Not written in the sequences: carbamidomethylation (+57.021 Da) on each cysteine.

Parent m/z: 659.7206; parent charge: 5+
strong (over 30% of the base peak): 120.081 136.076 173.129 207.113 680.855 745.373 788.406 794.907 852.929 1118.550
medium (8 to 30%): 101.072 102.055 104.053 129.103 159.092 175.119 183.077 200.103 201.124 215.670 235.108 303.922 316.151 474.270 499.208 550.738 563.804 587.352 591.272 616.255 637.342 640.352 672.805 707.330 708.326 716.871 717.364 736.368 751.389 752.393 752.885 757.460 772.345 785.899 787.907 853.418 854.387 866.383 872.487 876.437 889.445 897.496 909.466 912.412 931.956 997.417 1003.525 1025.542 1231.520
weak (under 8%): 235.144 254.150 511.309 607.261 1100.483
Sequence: AYAANSHQEQMLAQYVESFTQGSIEAHKR
Confidence: very high
PTMs: none
Monoisotopic mass: 3293.5524 Da
Precursor mass error: +4.3 ppm
Intensity explained: 55%
Order not fixed by the main ion series: A1-Y2, A3-Q10, G22-I24, A26-K28
Explained peaks: 136.076: imm Y; 745.373: y13^2; 207.113: a2; 680.855: y12^2; 120.081: imm F; 794.907: y14^2; 200.103: int(AQ); 616.255: b11^2; 876.437: y15^2; 235.108: b2; 897.496: y8; 563.804: y10^2; 550.738: b10^2; 672.805: b12^2; 736.368: y13-H2O^2; 708.326: b13^2; 101.072: imm Q; 175.119: y1; 637.342: y11^2; 104.053: imm M; 640.352: y5; 772.345: b14^2; 1231.520: b11; 102.055: imm E; 785.899: y14-H2O^2; 1025.542: y9; 931.956: y16-NH3^2; 607.261: b11-H2O^2; 511.309: y4; 1100.483: b10
Probably co-isolated: SLDMDGIIAEVR, 2+, precursor 659.84. Ions: 201.124: b2; 316.151: b3; 474.270: y4; 587.352: y5; 757.460: y7; 872.487: y8; 1003.525: y9; 1118.550: y10

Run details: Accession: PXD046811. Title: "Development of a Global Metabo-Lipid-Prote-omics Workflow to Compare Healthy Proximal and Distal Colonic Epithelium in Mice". organism=Mus musculus. Sample conditions: genotype: wild type; health: healthy. enzyme=trypsin. Spectra were acquired by HCD fragmentation; the instrument was Q Exactive HF-X.